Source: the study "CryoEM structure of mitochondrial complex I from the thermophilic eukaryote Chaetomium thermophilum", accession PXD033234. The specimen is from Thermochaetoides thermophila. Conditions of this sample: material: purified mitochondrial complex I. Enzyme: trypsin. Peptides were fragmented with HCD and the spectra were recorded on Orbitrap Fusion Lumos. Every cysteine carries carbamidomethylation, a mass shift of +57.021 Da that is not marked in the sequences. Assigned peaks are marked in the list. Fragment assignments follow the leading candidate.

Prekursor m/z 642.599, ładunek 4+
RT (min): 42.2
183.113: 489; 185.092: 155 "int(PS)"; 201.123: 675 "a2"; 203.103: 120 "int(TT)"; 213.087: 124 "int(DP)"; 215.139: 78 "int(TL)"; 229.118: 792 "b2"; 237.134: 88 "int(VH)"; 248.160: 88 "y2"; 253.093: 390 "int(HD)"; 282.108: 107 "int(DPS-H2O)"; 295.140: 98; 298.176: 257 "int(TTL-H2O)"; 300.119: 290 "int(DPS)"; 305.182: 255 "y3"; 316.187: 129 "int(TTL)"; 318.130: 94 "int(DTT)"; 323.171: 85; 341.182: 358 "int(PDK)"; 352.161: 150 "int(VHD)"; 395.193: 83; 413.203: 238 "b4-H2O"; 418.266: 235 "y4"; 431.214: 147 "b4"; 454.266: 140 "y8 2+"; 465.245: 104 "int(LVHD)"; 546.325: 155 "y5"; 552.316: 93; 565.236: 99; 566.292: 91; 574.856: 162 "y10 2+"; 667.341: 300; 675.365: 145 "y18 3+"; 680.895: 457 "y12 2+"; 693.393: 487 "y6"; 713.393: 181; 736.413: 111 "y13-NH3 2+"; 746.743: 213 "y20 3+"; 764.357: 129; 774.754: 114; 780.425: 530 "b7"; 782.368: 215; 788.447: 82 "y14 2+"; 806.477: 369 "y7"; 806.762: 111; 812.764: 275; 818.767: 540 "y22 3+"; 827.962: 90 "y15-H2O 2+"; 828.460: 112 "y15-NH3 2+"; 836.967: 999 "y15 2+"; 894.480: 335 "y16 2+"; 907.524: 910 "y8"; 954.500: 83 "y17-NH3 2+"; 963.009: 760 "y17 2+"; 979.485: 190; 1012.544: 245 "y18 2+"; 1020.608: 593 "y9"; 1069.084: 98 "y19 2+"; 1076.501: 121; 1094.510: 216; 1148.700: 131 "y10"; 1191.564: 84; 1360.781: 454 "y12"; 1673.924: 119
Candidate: LDTTLVHDPSQPDKLTLFQLGTK 0.99
Modified residues: none; Calculated mass: 2566.3643 Da; Bond coverage: 19 of 22; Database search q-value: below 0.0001; Protein's organism: Chaetomium thermophilum; Residues the ladder does not order: S10-Q11, P12-D13, T22-K23